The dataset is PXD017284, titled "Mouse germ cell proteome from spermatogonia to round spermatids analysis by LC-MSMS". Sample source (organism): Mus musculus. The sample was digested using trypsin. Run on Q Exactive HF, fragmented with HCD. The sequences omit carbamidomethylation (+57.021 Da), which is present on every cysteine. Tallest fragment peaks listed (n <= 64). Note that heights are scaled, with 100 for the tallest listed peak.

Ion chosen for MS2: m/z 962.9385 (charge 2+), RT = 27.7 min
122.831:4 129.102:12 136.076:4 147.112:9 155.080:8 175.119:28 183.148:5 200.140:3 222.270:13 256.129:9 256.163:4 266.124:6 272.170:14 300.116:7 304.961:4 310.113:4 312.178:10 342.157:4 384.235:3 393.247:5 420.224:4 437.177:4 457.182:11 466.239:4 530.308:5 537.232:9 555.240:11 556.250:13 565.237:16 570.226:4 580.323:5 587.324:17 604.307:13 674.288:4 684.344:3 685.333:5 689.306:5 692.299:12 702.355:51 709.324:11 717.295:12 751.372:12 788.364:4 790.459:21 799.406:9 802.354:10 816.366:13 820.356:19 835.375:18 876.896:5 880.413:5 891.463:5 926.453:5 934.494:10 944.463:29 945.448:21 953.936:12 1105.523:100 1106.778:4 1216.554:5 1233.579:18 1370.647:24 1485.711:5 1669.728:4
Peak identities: b2 155.080; y1 175.119; b3 256.129; HQ internal 266.124; PSD internal 300.116; PSDH internal 437.177; b6-H2O 537.232; b6 555.240; PSDHQ internal 565.237; b7-H2O 674.288; b7 692.299; y6 751.372; b8 820.356; y14++ 835.375; y15-H2O++ 876.896; y7 880.413; precursor-H2O++ 953.936; y9 1105.523; y10-NH3 1216.554; y10 1233.579; y11 1370.647
Call: PGTPSDHQPQEATQFER
ID confidence: secure, 99%
Other possibilities: -
Taxon: Mus musculus